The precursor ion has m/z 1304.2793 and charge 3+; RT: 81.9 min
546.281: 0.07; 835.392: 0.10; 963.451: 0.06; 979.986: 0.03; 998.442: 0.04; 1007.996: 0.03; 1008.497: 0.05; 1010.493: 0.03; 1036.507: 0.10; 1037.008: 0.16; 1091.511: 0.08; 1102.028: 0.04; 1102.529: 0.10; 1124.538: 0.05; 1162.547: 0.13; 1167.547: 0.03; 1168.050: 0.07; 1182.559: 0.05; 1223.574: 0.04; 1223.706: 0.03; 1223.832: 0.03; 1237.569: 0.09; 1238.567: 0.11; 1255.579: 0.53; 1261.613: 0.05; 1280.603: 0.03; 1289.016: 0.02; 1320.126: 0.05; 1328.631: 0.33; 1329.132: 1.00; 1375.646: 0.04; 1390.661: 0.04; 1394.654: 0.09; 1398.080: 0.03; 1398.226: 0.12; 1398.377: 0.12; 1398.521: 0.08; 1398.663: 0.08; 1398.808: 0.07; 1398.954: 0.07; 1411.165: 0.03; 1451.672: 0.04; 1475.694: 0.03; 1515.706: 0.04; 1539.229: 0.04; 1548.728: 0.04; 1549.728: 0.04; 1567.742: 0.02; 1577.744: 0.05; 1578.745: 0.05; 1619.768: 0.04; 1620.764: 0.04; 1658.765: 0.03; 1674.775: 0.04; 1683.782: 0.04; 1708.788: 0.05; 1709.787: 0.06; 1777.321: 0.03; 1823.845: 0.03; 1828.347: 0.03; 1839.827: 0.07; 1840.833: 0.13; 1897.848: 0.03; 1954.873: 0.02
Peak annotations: 546.281 (y4), 835.392 (y7), 963.451 (y8), 1091.511 (y9), 1162.547 (y10), 1261.613 (y11), 1390.661 (y12), 1548.728 (y14), 1619.768 (y15), 1007.996 (y19²⁺), 1036.507 (y20²⁺), 1102.028 (y21²⁺), 1167.547 (y22²⁺), 1328.631 (y25²⁺), 1010.493 (b11), 1124.538 (b12), 1255.579 (b13), 1577.744 (b16), 1708.788 (b17), 1839.827 (b18), 1320.126 (y25-NH3²⁺), 1237.569 (b13-H2O), 1008.497 (y19²⁺ 13C), 1037.008 (y20²⁺ 13C), 1102.529 (y21²⁺ 13C), 1168.050 (y22²⁺ 13C), 1238.567 (b13-H2O 13C), 1329.132 (y25²⁺ 13C), 1549.728 (y14 13C), 1578.745 (b16 13C), 1620.764 (y15 13C), 1709.787 (b17 13C), 1840.833 (b18 13C)
What it could be: {"VSAPPGSSAQQNMPPQMMGGPIQASAEVAQQGTMWQGR": 0.90}
Modified residues: none | Source protein: AT-rich interactive domain-containing protein 1A (Arid1a, A2BH40) | Species: Mus musculus | Observed mass: 3909.816 Da | Stretches of unproven order: V1-Q11, P14-Q16, G20-Q23, S25-A26, G32-M34, W35-R38

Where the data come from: Origin (species): Mus musculus. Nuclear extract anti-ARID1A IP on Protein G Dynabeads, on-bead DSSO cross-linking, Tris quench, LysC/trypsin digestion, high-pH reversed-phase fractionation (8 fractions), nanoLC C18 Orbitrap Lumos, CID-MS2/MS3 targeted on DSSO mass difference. Conditions of this sample: strain: mouse embryonic stem cells; material: nuclear extract; treatment: DSSO cross-linking; extract: anti-ARID1A immunoprecipitation, high-pH reversed-phase fractionated. The protease here was trypsin. Fragment spectra were generated by CID and measured on Orbitrap Fusion Lumos.